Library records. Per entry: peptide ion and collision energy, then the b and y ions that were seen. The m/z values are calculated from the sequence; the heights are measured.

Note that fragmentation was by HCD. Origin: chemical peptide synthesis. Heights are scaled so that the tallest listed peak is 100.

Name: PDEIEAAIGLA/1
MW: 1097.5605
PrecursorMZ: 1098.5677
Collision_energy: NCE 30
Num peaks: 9
213.087 21 b2
342.130 100 b3
455.214 58 b4
584.256 45 b5
655.293 59 b6
726.330 90 b7
839.415 11 b8
896.436 19 b9
1009.520 2 b10

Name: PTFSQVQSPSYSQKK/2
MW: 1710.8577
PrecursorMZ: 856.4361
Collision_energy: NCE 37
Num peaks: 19
147.113 13 y1
199.108 48 b2
275.208 25 y2
346.176 15 b3
403.266 12 y3
433.208 18 b4
490.298 42 y4
561.267 31 b5
653.362 19 y5
660.335 15 b6
740.394 14 y6
788.394 4 b7
837.446 100 y7
875.426 7 b8
924.479 80 y8
1052.537 34 y9
1151.605 43 y10
1279.664 9 y11
1366.696 20 y12

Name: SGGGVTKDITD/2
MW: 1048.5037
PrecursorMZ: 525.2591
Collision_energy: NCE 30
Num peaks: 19
134.045 53 y1
145.061 41 b2
202.082 24 b3
235.092 100 y2
259.104 50 b4
351.674 7 b8^2
358.172 22 b5
396.211 3 y7^2
458.740 23 b10^2
587.315 7 b7
591.298 17 y5
692.346 89 y6
702.342 59 b8
791.415 11 y7
815.426 83 b9
848.436 13 y8
905.457 20 y9
916.473 14 b10
962.479 5 y10

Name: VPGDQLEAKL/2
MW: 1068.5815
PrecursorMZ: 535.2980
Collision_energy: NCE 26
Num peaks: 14
132.102 2 y1
197.128 4 b2
260.197 3 y2
331.234 5 y3
369.177 2 b4
460.277 1 y4
485.764 100 y9^2
610.320 1 b6
701.419 2 y6
739.362 7 b7
810.399 9 b8
873.468 13 y8
938.494 1 b9
970.520 11 y9

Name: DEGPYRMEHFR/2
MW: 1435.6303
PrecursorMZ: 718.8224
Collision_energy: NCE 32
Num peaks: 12
175.119 11 y1
245.077 1 b2
322.187 2 y2
459.246 6 y3
558.232 3 b9^2
596.788 29 y9^2
631.767 2 b10^2
661.309 41 y10^2
719.329 100 y5
978.399 5 b8
1115.458 2 b9
1262.526 2 b10

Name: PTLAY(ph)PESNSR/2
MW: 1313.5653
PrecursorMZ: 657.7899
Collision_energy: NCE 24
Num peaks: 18
175.119 3 y1
199.108 21 b2
262.151 3 y2
312.192 20 b3
376.194 1 y3
383.229 20 b4
463.226 6 y4
466.679 1 y7^2
502.198 7 y8^2
558.740 48 y9^2
609.264 17 y10^2
626.259 52 b5
689.321 100 y6
852.354 3 b7
932.351 35 y7
1003.388 58 y8
1116.472 32 y9
1217.520 9 y10

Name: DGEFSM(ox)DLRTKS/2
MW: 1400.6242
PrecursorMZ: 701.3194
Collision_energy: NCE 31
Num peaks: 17
173.056 26 b2
234.145 13 y2
302.098 100 b3
335.193 10 y3
449.167 10 b4
477.240 16 y8^2
491.294 16 y4
536.199 3 b5
550.774 52 y9^2
604.378 29 y5
615.295 13 y10^2
643.806 26 y11^2
648.798 10 b11^2
719.405 23 y6
953.472 48 y8
1100.541 23 y9
1168.494 6 b10

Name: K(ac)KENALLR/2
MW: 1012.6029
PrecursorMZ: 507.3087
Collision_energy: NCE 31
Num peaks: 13
175.119 23 y1
288.203 5 y2
299.208 26 b2
401.287 8 y3
422.256 22 y7^2
428.250 8 b3
472.324 8 y4
586.367 28 y5
613.330 2 b5
715.410 100 y6
726.414 2 b6
839.499 2 b7
843.505 46 y7

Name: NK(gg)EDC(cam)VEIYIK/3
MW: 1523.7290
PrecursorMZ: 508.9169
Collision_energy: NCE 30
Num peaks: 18
147.113 34 y1
260.197 26 y2
301.132 6 b4^2
357.188 17 b2
381.148 3 b5^2
423.260 39 y3
486.231 9 b3
536.344 40 y4
601.258 13 b4
665.387 100 y5
705.850 5 y10^2
761.288 48 b5
764.455 23 y6
860.357 12 b6
924.486 5 y7
989.399 8 b7
1039.513 3 y8
1102.483 2 b8

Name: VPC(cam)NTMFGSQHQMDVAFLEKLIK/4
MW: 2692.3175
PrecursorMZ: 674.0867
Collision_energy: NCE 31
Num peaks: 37
147.113 37 y1
187.144 3 y3^2
197.128 15 b2
260.197 15 y2
357.159 7 b3
372.255 12 y6^2
373.281 14 y3
445.789 33 y7^2
481.308 17 y8^2
501.376 21 y4
524.625 6 y13^3
530.842 12 y9^2
572.250 15 b5
615.329 5 y16^3
630.419 59 y5
653.876 5 y11^2
664.352 9 y17^3
694.298 18 b12^2
703.290 15 b6
717.905 5 y12^2
743.503 66 y6
759.818 11 b13^2
774.355 3 b20^3
786.434 13 y13^2
812.050 3 b21^3
817.331 100 b14^2
833.073 4 y21^3
865.424 14 y22^3
890.571 61 y7
902.384 25 b16^2
922.490 15 y16^2
961.608 25 y8
975.918 8 b17^2
996.025 20 y17^2
1061.545 7 y18^2
1122.471 4 b10
1175.703 5 y10

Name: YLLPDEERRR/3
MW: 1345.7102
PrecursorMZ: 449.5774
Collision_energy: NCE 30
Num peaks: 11
175.119 21 y1
244.164 4 y3^2
277.155 31 b2
308.686 6 y4^2
331.220 1 y2
373.207 20 y5^2
430.720 6 y6^2
479.247 92 y7^2
487.321 2 y3
535.789 100 y8^2
592.331 36 y9^2